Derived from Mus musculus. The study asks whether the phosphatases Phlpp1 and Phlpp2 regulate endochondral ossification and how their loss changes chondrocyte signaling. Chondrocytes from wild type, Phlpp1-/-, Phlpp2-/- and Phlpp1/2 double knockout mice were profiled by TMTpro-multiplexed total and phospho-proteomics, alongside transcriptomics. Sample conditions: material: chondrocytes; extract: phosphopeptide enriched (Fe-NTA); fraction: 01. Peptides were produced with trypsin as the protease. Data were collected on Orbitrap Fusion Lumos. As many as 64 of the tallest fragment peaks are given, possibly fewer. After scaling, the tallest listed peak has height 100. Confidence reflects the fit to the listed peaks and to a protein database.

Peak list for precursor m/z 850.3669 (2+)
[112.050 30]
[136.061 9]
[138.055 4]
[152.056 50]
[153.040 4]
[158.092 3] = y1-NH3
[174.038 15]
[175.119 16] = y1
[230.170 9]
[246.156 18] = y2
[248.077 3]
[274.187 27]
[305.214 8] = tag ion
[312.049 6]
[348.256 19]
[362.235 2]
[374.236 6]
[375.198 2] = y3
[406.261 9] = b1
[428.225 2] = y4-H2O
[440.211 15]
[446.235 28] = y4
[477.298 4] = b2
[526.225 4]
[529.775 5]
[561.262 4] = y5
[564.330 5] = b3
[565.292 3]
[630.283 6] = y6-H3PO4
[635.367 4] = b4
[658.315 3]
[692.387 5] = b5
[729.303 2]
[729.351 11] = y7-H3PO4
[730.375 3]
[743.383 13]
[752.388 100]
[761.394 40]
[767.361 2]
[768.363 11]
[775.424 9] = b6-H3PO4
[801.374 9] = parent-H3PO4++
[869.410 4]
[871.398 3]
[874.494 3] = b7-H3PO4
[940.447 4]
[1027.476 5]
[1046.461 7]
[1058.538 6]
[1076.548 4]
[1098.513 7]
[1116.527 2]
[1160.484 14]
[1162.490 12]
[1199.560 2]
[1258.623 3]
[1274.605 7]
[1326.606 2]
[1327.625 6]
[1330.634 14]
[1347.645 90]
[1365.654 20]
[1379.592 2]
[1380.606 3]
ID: (tmtpro)-TASAGT(ph)VS(ph)DAEAR
Certainty: 0.99
Chemical formula: C56[13C]7H109N17[15N]2O31P2; Theoretical neutral mass: 1698.7188 Da; Precursor error: +0.3 ppm; Intensity explained: 20%; Organism: Mus musculus; Neutral mass: 1698.719 Da; Stretches of unproven order: T6-S8